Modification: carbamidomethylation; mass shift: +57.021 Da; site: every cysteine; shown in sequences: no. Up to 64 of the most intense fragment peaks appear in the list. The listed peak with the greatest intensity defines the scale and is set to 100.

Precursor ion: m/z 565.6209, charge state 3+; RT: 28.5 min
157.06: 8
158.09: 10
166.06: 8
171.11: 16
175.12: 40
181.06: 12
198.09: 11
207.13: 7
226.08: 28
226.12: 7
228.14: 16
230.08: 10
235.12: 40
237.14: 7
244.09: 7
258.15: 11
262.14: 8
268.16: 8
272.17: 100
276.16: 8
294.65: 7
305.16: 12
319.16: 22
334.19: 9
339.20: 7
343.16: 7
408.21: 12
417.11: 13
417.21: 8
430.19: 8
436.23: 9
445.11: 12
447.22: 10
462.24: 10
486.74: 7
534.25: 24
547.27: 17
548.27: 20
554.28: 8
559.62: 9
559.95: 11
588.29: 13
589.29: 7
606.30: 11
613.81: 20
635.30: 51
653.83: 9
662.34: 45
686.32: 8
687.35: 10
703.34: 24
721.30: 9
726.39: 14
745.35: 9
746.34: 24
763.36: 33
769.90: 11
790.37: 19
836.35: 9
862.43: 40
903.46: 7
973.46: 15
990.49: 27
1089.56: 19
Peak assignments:
262.14 → y2
319.16 → y3
447.22 → y4
534.25 → y5
635.30 → y6
763.36 → y7
862.43 → y8
990.49 → y9
1089.56 → y10
613.81 → y11^2
662.34 → y12^2
726.39 → y13^2
769.90 → y14^2
157.06 → b1
244.09 → b2
606.30 → b5
417.21 → b7^2
430.19 → y4-17
745.35 → y7-18
746.34 → y7-17
973.46 → y9-17
486.74 → y9-18^2
653.83 → y12-17^2
226.08 → b2-18
226.12 → b4-18^2
588.29 → b5-18
294.65 → b5-18^2
408.21 → b7-18^2
559.62 → precursor-18^3
559.95 → precursor-17^3
207.13 → internal PH-28
228.14 → internal VQ
235.12 → internal PH
237.14 → internal HV
334.19 → internal PHV
Peptide: [+42.0106]-NSKPHVQVQTSQGDK
ID confidence: highly likely
Modified residues: acetylation on the N-terminus | Chemical formula: C70H115N23O26 | Theoretical neutral mass: 1693.8384 Da | Share of listed intensity explained: 58% | Cleavages seen: 13 of 14 | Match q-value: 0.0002 | Neutral mass: 1693.841 Da

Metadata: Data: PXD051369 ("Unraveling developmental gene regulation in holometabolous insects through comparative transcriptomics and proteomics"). Origin (species): Bombyx mori. Conditions of this sample: material: whole animal; time: pupa, day 3 post-pupation; stage: pupa. Digestion was done with trypsin. MS2 spectra: HCD, acquired on Orbitrap Exploris 480.